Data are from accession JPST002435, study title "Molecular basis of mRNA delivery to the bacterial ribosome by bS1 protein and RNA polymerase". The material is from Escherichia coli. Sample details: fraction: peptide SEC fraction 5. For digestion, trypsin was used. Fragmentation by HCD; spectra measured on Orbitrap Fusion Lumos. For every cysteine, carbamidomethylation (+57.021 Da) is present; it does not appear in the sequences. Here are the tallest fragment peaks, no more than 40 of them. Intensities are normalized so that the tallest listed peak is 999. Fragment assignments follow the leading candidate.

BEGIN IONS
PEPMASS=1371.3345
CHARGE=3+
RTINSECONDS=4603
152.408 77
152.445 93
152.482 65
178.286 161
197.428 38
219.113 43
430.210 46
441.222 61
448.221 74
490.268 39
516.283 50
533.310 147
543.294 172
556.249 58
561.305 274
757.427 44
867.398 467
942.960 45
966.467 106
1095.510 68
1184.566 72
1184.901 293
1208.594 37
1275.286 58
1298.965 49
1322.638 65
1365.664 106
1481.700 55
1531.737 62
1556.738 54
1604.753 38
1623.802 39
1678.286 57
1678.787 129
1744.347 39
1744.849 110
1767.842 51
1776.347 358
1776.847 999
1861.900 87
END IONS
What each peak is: 441.222 is y3; 556.249 is y4; 867.398 is y7; 966.467 is y8; 1095.510 is y9; 1208.594 is y10; 1322.638 is y11; 1556.738 is y13; 942.960 is y16++; 1481.700 is y25++; 1604.753 is y27++; 1678.286 is y28++; 1776.347 is y30++; 219.113 is b2; 448.221 is b5; 561.305 is b6; 757.427 is b8; 1744.347 is y30-CH4SO++; 1767.842 is y30-NH3++; 430.210 is b5-H2O; 543.294 is b6-H2O; 533.310 is a6; 1678.787 is y28++ 13C; 1744.849 is y30-CH4SO++ 13C; 1776.847 is y30++ 13C
Putative IDs: {"AFATGLPVFM[Oxidation]VNTNTW[Dioxidation]QTSLSLQSFNLEVPVDDHER": "very low, 35%"}
Observed mass: 4110.982 Da